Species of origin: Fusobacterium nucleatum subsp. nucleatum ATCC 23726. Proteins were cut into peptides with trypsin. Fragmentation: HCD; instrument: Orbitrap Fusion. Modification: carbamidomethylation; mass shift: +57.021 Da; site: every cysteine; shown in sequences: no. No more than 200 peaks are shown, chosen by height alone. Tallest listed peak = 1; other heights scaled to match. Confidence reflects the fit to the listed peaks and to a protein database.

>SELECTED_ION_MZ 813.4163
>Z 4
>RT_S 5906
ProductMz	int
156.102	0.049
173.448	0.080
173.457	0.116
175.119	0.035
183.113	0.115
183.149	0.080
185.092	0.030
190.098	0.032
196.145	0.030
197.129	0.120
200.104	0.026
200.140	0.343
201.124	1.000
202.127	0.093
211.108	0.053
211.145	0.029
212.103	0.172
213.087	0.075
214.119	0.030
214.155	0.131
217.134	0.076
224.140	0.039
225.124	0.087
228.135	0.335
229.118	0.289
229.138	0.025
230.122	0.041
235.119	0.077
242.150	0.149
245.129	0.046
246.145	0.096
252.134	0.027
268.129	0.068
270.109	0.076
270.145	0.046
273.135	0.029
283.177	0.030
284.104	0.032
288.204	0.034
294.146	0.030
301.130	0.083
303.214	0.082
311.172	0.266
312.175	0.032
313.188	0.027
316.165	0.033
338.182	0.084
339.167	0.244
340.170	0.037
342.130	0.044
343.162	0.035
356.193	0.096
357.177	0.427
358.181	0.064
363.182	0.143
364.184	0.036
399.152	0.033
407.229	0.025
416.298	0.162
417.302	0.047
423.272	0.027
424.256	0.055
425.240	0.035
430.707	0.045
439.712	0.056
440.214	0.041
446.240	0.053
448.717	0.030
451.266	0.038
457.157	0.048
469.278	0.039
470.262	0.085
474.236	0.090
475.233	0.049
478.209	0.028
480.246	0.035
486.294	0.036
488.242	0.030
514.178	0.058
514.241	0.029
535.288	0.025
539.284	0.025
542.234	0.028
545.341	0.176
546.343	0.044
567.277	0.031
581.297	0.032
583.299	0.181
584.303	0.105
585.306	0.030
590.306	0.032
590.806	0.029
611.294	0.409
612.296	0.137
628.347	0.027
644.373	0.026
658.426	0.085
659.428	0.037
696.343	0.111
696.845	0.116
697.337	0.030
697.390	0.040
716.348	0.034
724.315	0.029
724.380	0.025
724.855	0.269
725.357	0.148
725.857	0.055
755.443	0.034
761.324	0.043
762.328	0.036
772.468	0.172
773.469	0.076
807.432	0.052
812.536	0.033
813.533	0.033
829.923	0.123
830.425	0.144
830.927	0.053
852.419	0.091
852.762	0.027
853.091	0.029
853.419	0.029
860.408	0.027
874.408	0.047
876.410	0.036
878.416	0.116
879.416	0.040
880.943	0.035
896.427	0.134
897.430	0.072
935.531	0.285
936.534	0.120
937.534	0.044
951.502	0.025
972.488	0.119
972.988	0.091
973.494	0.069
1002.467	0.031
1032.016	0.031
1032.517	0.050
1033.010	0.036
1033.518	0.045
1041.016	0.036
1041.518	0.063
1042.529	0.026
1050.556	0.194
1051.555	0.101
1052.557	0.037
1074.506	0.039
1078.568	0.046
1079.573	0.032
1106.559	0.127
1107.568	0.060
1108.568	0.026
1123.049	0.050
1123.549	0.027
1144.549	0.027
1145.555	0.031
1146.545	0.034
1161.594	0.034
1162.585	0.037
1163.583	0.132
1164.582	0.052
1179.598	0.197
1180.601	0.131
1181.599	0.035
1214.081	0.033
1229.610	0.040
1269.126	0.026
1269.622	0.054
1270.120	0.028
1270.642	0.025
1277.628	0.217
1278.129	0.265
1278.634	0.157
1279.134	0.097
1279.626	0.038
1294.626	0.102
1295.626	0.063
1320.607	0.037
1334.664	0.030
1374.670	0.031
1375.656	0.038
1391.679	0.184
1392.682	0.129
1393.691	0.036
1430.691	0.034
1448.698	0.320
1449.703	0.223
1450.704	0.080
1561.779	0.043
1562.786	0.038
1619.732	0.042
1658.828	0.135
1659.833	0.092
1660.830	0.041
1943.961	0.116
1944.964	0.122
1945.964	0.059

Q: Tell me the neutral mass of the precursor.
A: It comes to 3249.636 Da, via (m/z − 1.00728) × 4.

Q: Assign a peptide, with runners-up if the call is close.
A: DIQLNIPNVYHPSTPIGPDEDYNLEIRK
Confidence in the match: 99%

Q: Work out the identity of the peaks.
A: 183.149 (int(IP-CO)); 185.092 (int(PS)); 200.140 (y(3)-NH3++); 201.124 (a(2)); 202.127 (a(2) iso1); 211.108 (b(2)-H2O); 211.145 (int(IP)); 212.103 (int(PN)); 213.087 (int(PD)); 214.119 (int(NV)); 214.155 (int(IQ-CO)); 228.135 (int(LN)); 229.118 (b(2)); 229.138 (int(LN) iso1); 230.122 (b(2) iso1); 235.119 (int(HP)); 242.150 (int(IQ)); 270.109 (int(GPD)); 273.135 (int(YH-CO)); 301.130 (int(YH)); 303.214 (y(2)); 311.172 (int(PNV)); 312.175 (int(PNV) iso1); 339.167 (b(3)-H2O); 340.170 (b(3)-H2O iso1); 342.130 (int(PDE)); 356.193 (int(QLN)); 357.177 (b(3)); 358.181 (b(3) iso1); 399.152 (int(GPDE)); 416.298 (y(3)); 417.302 (y(3) iso1); 424.256 (int(IPNV)); 457.157 (int(PDED)); 469.278 (int(IQLN)); 470.262 (b(4)); 474.236 (int(PNVY)); 480.246 (int(PIGPD)); 514.241 (int(NVYH)); 545.341 (y(4)); 546.343 (y(4) iso1); 567.277 (b(5)-NH3); 581.297 (y(9)-H2O++); 590.306 (y(9)++); 590.806 (y(9)++ iso1); 611.294 (int(PNVYH)); 612.296 (int(PNVYH) iso1); 658.426 (y(5)); 659.428 (y(5) iso1); 696.343 (y(11)++); 696.845 (y(11)++ iso1); 697.390 (b(6)); 716.348 (y(12)-NH3++); 724.855 (y(12)++); 725.357 (y(12)++ iso1); 725.857 (y(12)++ iso2); 755.443 (y(6)-NH3); 772.468 (y(6)); 773.469 (y(6) iso1); 829.923 (y(14)++); 830.425 (y(14)++ iso1); 830.927 (y(14)++ iso2); 935.531 (y(7)); 936.534 (y(7) iso1); 937.534 (y(7) iso2); 972.488 (y(17)++); 972.988 (y(17)++ iso1); 973.494 (y(17)++ iso2); 1032.016 (y(18)-H2O++); 1032.517 (y(18)-H2O++ iso1); 1033.010 (y(18)-H2O++ iso2); 1033.518 (y(18)-H2O++ iso3); 1041.016 (y(18)++); 1041.518 (y(18)++ iso1); 1050.556 (y(8)); 1051.555 (y(8) iso1); 1052.557 (y(8) iso2); 1161.594 (y(9)-H2O); 1179.598 (y(9)); 1180.601 (y(9) iso1); 1181.599 (y(9) iso2); 1269.126 (y(22)-NH3++); 1269.622 (y(22)-NH3++ iso1); 1270.120 (y(22)-NH3++ iso2); 1277.628 (y(22)++); 1278.129 (y(22)++ iso1); 1278.634 (y(22)++ iso2); 1279.134 (y(22)++ iso3); 1294.626 (y(10)); 1295.626 (y(10) iso1); 1391.679 (y(11)); 1392.682 (y(11) iso1); 1393.691 (y(11) iso2); 1430.691 (y(12)-H2O); 1448.698 (y(12)); 1449.703 (y(12) iso1); 1450.704 (y(12) iso2); 1561.779 (y(13)); 1562.786 (y(13) iso1); 1658.828 (y(14)); 1659.833 (y(14) iso1); 1660.830 (y(14) iso2); 1943.961 (y(17)); 1944.964 (y(17) iso1); 1945.964 (y(17) iso2)

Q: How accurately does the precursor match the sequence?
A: Against the calculated m/z of 813.4149, the error is +1.7 ppm.

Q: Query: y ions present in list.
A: y2, y3, y4, y5, y6, y7, y8, y9, y10, y11, y12, y13, y14, y17, y18 and y22.

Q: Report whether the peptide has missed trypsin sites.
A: Count: 1. Location: after R27.

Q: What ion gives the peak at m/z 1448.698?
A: The peak at m/z 1448.698 is assigned to y(12), which represents the last 12 residues (GPDEDYNLEIRK), charge 1+.